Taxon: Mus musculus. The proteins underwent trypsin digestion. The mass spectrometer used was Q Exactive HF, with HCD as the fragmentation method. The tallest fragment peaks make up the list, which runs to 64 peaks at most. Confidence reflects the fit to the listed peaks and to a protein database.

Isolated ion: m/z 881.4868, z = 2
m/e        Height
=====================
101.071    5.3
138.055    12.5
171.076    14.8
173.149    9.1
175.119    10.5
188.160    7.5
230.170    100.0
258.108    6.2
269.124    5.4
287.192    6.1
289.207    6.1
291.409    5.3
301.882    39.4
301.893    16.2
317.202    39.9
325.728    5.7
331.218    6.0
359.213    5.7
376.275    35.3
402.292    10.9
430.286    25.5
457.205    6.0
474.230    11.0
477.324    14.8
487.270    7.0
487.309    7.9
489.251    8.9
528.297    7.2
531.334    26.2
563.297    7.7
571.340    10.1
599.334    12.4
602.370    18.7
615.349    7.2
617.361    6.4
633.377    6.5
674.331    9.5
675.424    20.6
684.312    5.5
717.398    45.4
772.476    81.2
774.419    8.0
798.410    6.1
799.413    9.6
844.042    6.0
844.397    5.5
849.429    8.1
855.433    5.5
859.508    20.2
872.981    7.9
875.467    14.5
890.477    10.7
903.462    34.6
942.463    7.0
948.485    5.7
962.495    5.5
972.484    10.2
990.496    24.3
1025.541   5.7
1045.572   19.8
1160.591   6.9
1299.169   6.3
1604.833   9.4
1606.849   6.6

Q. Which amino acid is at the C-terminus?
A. It is lysine (K).

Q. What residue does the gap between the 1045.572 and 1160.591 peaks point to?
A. For a gap of 115.019, the match is aspartate (D), with residue mass 115.027.

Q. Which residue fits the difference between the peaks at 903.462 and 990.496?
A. That is a gap of 87.034, so it matches serine (S) (residue mass 87.032).

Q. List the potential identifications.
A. [TMT6plex]-SITADGESPPTTK[TMT6plex]
Match probability: 99%

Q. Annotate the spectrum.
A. {"230.170": "cleaved tag", "289.207": "a1", "317.202": "b1", "376.275": "y1", "402.292": "a2", "430.286": "b2", "477.324": "y2", "531.334": "b3", "602.370": "b4", "675.424": "y4", "717.398": "b5", "772.476": "y5", "774.419": "b6", "859.508": "y6", "875.467": "a7", "903.462": "b7", "962.495": "a8", "972.484": "b8-H2O", "990.496": "b8", "1045.572": "y8", "1160.591": "y9"}

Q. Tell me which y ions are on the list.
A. y1, y2, y4, y5, y6, y8 and y9.

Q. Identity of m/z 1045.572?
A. m/z 1045.572: y8, the last 8 residues (GESPPTTK), charge 1+.

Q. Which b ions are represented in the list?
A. b1, b2, b3, b4, b5, b6, b7 and b8.